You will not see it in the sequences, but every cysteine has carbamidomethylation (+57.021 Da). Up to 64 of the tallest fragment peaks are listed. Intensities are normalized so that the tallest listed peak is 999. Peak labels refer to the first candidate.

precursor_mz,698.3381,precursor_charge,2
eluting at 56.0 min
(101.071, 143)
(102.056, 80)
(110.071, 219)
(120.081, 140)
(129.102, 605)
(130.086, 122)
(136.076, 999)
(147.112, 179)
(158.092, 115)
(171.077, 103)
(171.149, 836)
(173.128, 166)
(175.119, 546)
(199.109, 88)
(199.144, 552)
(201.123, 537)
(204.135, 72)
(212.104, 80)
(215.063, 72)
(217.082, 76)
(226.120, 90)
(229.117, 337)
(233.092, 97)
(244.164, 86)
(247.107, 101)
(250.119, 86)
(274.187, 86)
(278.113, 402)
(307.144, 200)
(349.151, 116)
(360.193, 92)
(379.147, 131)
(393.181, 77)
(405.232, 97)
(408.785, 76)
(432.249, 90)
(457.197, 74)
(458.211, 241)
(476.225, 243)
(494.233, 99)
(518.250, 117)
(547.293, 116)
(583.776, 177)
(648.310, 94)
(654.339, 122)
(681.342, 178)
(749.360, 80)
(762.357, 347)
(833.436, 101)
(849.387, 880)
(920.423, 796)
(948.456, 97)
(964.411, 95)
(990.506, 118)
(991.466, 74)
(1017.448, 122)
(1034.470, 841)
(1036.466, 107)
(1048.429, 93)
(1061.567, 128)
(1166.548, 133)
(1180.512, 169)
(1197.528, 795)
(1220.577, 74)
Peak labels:
136.076 imm Y
849.387 y7
1034.470 y9
171.149 a2
920.423 y8
1197.528 y10
199.144 b2
175.119 y1
278.113 int YN
762.357 y6
1180.512 y10-NH3
1017.448 y9-NH3
547.293 b5
349.151 int YNA
158.092 y1-NH3
405.232 y3
648.310 y5
250.119 int YN-CO
274.187 y2
102.056 imm E
991.466 b9
First choice: VVYNASNNEMVR (firm, 99%)
Mods: none
Calculated mass: 1394.6612 Da
Cleavages seen: 9 of 11
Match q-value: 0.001
Observed mass: 1394.662 Da
Order taken from the database: N8-E9

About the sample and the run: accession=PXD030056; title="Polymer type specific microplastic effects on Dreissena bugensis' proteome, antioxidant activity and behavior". The sample analysed here came from Dreissena rostriformis bugensis. Recorded for this sample: material: digestive gland. Enzyme used for proteolysis: trypsin. Instrument = Q Exactive HF-X.